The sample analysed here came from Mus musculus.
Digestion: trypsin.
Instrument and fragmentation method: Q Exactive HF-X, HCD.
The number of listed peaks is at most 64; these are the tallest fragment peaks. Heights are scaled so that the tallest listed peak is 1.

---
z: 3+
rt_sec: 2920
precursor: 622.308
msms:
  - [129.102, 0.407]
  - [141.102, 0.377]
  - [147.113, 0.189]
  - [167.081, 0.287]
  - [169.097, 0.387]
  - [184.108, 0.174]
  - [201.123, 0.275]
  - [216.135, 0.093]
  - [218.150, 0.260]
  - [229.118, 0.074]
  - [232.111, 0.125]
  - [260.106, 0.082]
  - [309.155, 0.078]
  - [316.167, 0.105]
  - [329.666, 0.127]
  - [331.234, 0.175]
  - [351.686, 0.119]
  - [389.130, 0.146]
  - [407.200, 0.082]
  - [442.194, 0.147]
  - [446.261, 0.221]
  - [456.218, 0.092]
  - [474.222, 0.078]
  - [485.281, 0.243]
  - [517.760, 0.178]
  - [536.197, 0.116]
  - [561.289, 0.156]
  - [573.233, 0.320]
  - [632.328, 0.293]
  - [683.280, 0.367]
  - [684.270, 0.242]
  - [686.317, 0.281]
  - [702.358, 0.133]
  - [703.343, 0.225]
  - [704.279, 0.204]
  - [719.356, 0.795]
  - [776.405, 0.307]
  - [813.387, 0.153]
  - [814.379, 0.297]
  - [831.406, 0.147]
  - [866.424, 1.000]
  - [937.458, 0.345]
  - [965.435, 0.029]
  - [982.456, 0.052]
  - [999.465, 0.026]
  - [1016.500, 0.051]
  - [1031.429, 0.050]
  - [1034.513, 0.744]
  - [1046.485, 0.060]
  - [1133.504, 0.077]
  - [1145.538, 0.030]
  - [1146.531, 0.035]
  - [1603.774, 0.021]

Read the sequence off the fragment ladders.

The precursor has m/z 622.308 and charge 3+, which gives a neutral mass of 1863.902 Da.

From a start of water plus a proton (19.018), the y ions read from the C-terminal end:
y1 147.113: +128.095 = K
y2 218.150: +71.037 = A
y3 331.234: +113.084 = L/I
y4 446.261: +115.027 = D
y5 561.289: +115.028 = D
y6 632.328: +71.039 = A
y7 719.356: +87.028 = S
y8 866.424: +147.068 = F
y9 937.458: +71.034 = A
y10 1034.513: +97.055 = P
How far from the last y ion to MH+? 830.40 = a stretch that the mass alone does not identify

In the b series, reading runs from the N-terminus and begins at a proton (1.007):
b2 260.106: +259.099 = a gap consistent with C + R, or M + Q
b(n) 703.343: +443.237 = a stretch that the mass alone does not identify
b(n) 831.406: +128.063 = Q

That gives [259.099][443.237]QPAFSADDLAK; these steps do not settle the rest. Mass does not tell L from I, so L stands for either.

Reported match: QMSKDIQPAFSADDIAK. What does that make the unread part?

259.099: QM, 259.099 by calculation
443.237: SKDI, 443.238 by calculation
Its calculated mass is 1863.904 Da, and the precursor gives 1863.902.

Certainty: firm, 99%
Peak assignments: 129.102 y1-H2O+ | 141.102 int. PA-CO | 147.113 y1+ | 169.097 int. PA | 201.123 y2-NH3+ | 216.135 int. SK | 218.150 y2+ | 229.118 int. DI | 232.111 a2+ | 260.106 b2+ | 316.167 int. PAF | 331.234 y3+ | 389.130 int. SADD | 407.200 b7-H2O++ | 446.261 y4+ | 456.218 b8-NH3++ | 517.760 y10++ | 561.289 y5+ | 573.233 b5-NH3+ | 632.328 y6+ | 686.317 b6-NH3+ | 703.343 b6+ | 719.356 y7+ | 813.387 b7-H2O+ | 814.379 b7-NH3+ | 831.406 b7+ | 866.424 y8+ | 937.458 y9+ | 982.456 b9-NH3+ | 1016.500 y10-H2O+ | 1034.513 y10+ | 1145.538 y11-NH3+